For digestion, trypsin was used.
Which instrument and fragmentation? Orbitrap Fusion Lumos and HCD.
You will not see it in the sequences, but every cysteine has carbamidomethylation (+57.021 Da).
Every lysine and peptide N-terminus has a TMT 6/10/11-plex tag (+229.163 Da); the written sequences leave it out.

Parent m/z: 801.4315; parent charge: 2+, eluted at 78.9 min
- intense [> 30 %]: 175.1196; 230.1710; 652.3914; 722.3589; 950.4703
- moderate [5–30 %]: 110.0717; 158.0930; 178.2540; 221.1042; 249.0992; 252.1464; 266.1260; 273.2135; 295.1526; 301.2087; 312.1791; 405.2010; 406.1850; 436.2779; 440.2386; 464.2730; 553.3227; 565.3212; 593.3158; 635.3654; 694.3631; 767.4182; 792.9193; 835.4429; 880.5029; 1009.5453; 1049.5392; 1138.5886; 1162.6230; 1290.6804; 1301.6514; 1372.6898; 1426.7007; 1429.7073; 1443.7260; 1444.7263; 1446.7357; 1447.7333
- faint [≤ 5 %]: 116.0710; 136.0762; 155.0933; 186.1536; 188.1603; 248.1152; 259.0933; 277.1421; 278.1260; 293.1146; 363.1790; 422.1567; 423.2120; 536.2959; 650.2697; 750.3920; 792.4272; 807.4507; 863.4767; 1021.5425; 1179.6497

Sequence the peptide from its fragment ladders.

For precursor m/z 801.4315 and charge 2+: neutral mass 1600.848 Da.

In the y series, reading runs from the C-terminus and begins at water plus a proton (19.018):
y1 175.1196: +156.1018 = R
y2 312.1791: +137.0595 = H
y3 440.2386: +128.0595 = Q
y4 553.3227: +113.0841 = L/I
y5 652.3914: +99.0687 = V
y6 767.4182: +115.0268 = D
y7 880.5029: +113.0847 = L/I
y8 1009.5453: +129.0424 = E
y9 1138.5886: +129.0433 = E
y10 1301.6514: +163.0628 = Y
Remaining mass between the last y ion and MH+: 300.20 = A with the terminal +229.16

Take a proton (1.007) as the start and read the b series from the N-terminus:
b1 301.2087: +300.2014 = A with the terminal +229.16
b2 464.2730: +163.0643 = Y
b3 593.3158: +129.0428 = E
b4 722.3589: +129.0431 = E
b5 835.4429: +113.0840 = L/I
b6 950.4703: +115.0274 = D
b7 1049.5392: +99.0689 = V
b8 1162.6230: +113.0838 = L/I
b9 1290.6804: +128.0574 = Q
MH+ - H2O - last b ion: 293.16 = tentatively H + R, order unknown

The peptide in the match is AYEEIDVLQHR, at 1600.841 Da by calculation. Note that the steps do not separate L from I.

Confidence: secure
What each peak is: 175.1196 = y1, 312.1791 = y2, 440.2386 = y3, 553.3227 = y4, 652.3914 = y5, 767.4182 = y6, 880.5029 = y7, 1009.5453 = y8, 1138.5886 = y9, 1301.6514 = y10, 301.2087 = b1, 464.2730 = b2, 593.3158 = b3, 722.3589 = b4, 835.4429 = b5, 950.4703 = b6, 1049.5392 = b7, 1162.6230 = b8, 1290.6804 = b9, 158.0930 = y1-NH3, 295.1526 = y2-NH3, 423.2120 = y3-NH3, 536.2959 = y4-NH3, 635.3654 = y5-NH3, 750.3920 = y6-NH3, 863.4767 = y7-NH3, 273.2135 = a1, 436.2779 = a2, 565.3212 = a3, 694.3631 = a4, 807.4507 = a5, 1021.5425 = a7, 792.4272 = precursor-H2O++, 792.9193 = precursor-NH3++, 259.0933 = int. EE, 266.1260 = int. QH, 293.1146 = int. YE, 422.1567 = int. YEE, 110.0717 = Imm-H, 136.0762 = Imm-Y, 230.1710 = whole tag